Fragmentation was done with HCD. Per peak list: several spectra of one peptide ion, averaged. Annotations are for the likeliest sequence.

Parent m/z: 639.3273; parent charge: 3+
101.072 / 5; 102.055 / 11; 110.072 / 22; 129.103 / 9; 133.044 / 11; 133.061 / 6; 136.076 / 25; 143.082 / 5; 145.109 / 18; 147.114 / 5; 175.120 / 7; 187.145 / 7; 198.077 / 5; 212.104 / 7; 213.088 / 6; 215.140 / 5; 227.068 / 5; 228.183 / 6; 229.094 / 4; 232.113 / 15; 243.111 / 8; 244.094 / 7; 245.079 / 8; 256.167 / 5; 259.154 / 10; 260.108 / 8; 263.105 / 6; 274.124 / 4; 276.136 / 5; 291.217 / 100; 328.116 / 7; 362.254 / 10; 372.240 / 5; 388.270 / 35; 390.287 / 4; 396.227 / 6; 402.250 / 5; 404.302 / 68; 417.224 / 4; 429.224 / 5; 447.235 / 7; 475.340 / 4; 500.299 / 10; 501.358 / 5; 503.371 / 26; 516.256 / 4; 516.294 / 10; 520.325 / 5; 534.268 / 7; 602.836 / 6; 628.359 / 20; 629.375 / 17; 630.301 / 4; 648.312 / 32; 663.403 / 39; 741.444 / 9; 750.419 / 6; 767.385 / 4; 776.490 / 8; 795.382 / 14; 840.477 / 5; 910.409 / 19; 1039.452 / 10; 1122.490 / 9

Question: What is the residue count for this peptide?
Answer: It has 14 residues.

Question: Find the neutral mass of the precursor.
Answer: Evaluating 3 × (m/z − 1.00728) gives 1914.960 Da.

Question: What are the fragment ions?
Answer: y1 = 291.217, y2 = 404.302, y4 = 663.403, b5 = 648.312, y3 = 503.371, b7 = 910.409, cleaved tag = 145.109, internal-C[Carbamidomethyl]V-28 = 232.113, b6 = 795.382, imm. E = 102.055, imm. C(cam) = 133.044, b8 = 1039.452, b1 = 259.154, b9-18 = 1122.490, internal-DE = 245.079, y5 = 776.490, internal-C[Carbamidomethyl]V = 260.108, internal-TL-28 = 187.145, b3 = 447.235, b4 = 534.268, internal-FD = 263.105, internal-TL = 215.140, b3-18 = 429.224, internal-DE-18 = 227.068, b4-18 = 516.256, b5-18 = 630.301, a6 = 767.385, internal-LC[Carbamidomethyl] = 274.124

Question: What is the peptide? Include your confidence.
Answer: [iTRAQ4plex]-NSTSNFDETLC[Carbamidomethyl]VLK[iTRAQ4plex], almost certain, 99%

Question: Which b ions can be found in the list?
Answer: b1, b3, b4, b5, b6, b7 and b8.